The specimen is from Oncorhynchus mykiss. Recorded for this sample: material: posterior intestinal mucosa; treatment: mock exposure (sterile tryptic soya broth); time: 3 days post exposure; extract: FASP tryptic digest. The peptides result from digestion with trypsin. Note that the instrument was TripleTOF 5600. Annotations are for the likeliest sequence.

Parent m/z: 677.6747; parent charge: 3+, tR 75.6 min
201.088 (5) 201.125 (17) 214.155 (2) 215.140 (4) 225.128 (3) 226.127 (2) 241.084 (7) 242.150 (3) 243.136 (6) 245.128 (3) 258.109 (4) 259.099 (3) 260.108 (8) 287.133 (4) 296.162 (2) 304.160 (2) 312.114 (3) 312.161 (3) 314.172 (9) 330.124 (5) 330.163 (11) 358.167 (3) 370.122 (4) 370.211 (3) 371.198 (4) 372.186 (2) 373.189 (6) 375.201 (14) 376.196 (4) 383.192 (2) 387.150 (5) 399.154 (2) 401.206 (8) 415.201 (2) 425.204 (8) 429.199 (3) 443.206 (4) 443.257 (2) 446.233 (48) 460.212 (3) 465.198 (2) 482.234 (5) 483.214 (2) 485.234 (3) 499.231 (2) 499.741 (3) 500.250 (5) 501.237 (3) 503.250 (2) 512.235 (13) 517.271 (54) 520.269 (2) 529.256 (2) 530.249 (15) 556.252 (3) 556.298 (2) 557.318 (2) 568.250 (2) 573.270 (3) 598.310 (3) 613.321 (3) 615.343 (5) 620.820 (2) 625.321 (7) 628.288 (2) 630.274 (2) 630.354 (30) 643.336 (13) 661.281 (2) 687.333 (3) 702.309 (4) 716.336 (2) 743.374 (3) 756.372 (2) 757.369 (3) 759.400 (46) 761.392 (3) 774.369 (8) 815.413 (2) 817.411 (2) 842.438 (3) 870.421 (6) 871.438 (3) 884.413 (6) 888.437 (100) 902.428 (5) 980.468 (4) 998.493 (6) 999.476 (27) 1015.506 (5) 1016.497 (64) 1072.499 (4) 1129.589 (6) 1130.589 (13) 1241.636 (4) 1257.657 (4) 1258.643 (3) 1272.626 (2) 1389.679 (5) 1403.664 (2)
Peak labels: 201.088 [int EA], 201.125 [b2], 214.155 [int QI-CO], 215.140 [int LE-CO], 242.150 [int QI], 243.136 [int LE], 258.109 [int QE], 260.108 [int MQ], 287.133 [y2-NH3], 296.162 [int LEA-H2O], 304.160 [y2], 312.161 [b3-H2O], 314.172 [int LEA], 330.163 [b3], 358.167 [y3-NH3], 371.198 [y7-H2O++], 373.189 [int LMQ], 375.201 [y3], 383.192 [b4-H2O], 387.150 [int QEE], 401.206 [b4], 446.233 [y4], 499.741 [y9-H2O++], 500.250 [y5-NH3], 512.235 [b5-H2O], 517.271 [y5], 530.249 [b5], 556.298 [y10-H2O++], 613.321 [y6-NH3], 620.820 [y11-NH3++], 625.321 [b6-H2O], 630.354 [y6], 643.336 [b6], 756.372 [b7-H2O], 759.400 [y7], 774.369 [b7], 842.438 [y15-H2O++], 870.421 [y8-H2O], 884.413 [b8-H2O], 888.437 [y8], 902.428 [b8], 998.493 [b9-NH3], 999.476 [y9-NH3], 1015.506 [b9], 1016.497 [y9], 1129.589 [y10], 1257.657 [y11], 1272.626 [b11]
Candidates: {"SLEAELMQIQEELAAAER": 0.99}
Modifications: none
Formula: C85H143N23O32S
Precursor error: +1.6 ppm
Bond coverage: 15 of 17
Precursor neutral mass: 2030.002 Da